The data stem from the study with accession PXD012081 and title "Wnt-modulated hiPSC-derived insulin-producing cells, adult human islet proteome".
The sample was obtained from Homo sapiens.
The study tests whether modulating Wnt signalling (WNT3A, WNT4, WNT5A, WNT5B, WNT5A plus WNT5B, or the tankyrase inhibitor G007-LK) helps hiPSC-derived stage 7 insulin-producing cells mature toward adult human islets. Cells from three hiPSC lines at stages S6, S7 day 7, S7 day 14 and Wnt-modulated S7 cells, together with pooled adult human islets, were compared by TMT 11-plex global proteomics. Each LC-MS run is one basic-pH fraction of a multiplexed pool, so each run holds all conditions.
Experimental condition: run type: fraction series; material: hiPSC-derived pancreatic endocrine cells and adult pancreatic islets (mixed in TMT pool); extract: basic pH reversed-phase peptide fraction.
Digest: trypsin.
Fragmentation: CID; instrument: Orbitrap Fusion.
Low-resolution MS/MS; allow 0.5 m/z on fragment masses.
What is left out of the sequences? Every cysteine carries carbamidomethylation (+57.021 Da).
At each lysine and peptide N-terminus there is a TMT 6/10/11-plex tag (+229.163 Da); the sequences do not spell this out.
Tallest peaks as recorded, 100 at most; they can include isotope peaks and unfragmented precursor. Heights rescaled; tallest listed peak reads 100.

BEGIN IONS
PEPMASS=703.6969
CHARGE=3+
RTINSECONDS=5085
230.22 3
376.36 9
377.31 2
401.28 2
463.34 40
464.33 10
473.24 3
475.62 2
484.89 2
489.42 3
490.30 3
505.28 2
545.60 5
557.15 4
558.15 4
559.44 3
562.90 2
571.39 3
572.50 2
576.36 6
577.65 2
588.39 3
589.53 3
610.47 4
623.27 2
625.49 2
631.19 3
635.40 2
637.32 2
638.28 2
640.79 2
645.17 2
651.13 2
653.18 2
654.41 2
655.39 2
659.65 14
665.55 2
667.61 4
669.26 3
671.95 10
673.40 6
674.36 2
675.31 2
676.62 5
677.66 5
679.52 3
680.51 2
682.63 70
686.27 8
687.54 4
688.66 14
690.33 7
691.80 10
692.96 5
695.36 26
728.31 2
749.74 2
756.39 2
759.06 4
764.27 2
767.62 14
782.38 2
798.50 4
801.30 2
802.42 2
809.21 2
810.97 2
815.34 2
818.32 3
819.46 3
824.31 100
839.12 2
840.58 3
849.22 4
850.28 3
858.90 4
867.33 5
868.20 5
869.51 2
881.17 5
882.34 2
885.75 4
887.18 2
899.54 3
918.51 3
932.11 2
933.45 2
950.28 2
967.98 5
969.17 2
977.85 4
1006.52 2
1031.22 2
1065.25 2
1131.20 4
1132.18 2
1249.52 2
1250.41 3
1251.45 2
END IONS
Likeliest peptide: LYEM[Oxidation]VSYCQNISK (confidence 99%)
Mods: oxidation on M4
Calculated monoisotopic mass: 2108.0688 Da
Error: +0.0 ppm
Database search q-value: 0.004
Protein: ATP-dependent DNA helicase Q1 (RECQL, P46063)
Residues: 440-452
Species: Homo sapiens
Stretches of unproven order: L1-S6, Y7-Q9
Annotated peaks: 376.36 = y1 | 463.34 = y2 | 576.36 = y3 | 690.33 = y4 | 571.39 = y7(2+) | 767.62 = b10(2+) | 824.31 = b11(2+) | 673.40 = y4-NH3 | 377.31 = y1 isotope | 464.33 = y2 isotope | 674.36 = y4-NH3 isotope